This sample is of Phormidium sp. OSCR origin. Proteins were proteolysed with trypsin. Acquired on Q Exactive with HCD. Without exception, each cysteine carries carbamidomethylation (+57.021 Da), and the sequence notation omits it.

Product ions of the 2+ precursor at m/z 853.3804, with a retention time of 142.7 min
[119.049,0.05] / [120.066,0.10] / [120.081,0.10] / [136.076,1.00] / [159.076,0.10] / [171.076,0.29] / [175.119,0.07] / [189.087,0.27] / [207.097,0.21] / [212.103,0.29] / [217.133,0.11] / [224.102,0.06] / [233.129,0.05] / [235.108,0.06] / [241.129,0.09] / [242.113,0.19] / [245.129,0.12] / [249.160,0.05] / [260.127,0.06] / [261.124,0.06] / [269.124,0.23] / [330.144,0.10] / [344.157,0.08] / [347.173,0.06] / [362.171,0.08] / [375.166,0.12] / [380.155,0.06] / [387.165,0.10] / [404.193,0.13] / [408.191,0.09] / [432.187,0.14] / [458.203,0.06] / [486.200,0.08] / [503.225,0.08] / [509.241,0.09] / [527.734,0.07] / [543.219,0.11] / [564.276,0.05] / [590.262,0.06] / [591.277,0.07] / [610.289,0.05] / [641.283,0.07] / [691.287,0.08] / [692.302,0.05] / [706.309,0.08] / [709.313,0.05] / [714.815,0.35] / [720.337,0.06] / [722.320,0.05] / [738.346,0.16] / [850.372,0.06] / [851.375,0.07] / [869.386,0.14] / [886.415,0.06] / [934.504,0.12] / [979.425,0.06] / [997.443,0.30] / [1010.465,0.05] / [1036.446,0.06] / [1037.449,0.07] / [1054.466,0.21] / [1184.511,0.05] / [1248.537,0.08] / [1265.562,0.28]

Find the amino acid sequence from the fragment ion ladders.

The precursor sits at m/z 853.3804 with charge 2+, so the neutral mass is 1704.746 Da.

y ions: C-terminus first, starting mass water plus a proton (19.018):
y1 120.066: +101.048 = T
y2 207.097: +87.031 = S
y? 709.313: +502.216 = an unassigned stretch
What is left from the last y ion to MH+: 996.44 = an unassigned stretch

We read the b series from the N-terminus, starting from a proton (1.007):
b2 245.129: +244.122 = a gap that fits F + P, or L/I + M (order open)
b3 408.191: +163.062 = Y
b4 509.241: +101.050 = T
b5 610.289: +101.048 = T
b6 738.346: +128.057 = Q
b7 869.386: +131.040 = M
b8 997.443: +128.057 = Q
b9 1054.466: +57.023 = G
b11 1265.562: +211.096 = a gap that fits N + P (order open)

Joining the ladders at b 1265.562 and y 207.097: 234.10 = a gap that fits A + Y, or F + S, or H + P (order open)

Together the steps give [244.122 Da]YTTQMQG[211.096 Da][234.10 Da]ST, with each open stretch written as its mass.

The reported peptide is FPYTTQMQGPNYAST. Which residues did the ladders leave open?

244.122 = FP (calculated 244.121)
211.096 = PN (calculated 211.096)
234.10 = YA (calculated 234.100)
Its calculated mass is 1704.745 Da, and the precursor gives 1704.746.

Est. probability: 0.98
Annotation: 120.07 y1 | 120.08 immonium F | 136.08 immonium Y | 159.08 int(AS) | 189.09 y2-H2O | 207.10 y2 | 212.10 int(PN) | 217.13 a2 | 233.13 int(PY-CO) | 235.11 int(YA) | 245.13 b2 | 260.13 y3-H2O | 261.12 int(PY) | 269.12 int(GPN) | 362.17 int(PYT) | 375.17 int(PNY) | 408.19 b3 | 432.19 int(GPNY) | 509.24 b4 | 591.28 int(PYTTQ) | 610.29 b5 | 709.31 y7 | 720.34 b6-H2O | 722.32 int(PYTTQM) | 738.35 b6 | 851.38 b7-H2O | 869.39 b7 | 979.43 b8-H2O | 997.44 b8 | 1036.45 b9-H2O | 1037.45 b9-NH3 | 1054.47 b9 | 1248.54 b11-NH3 | 1265.56 b11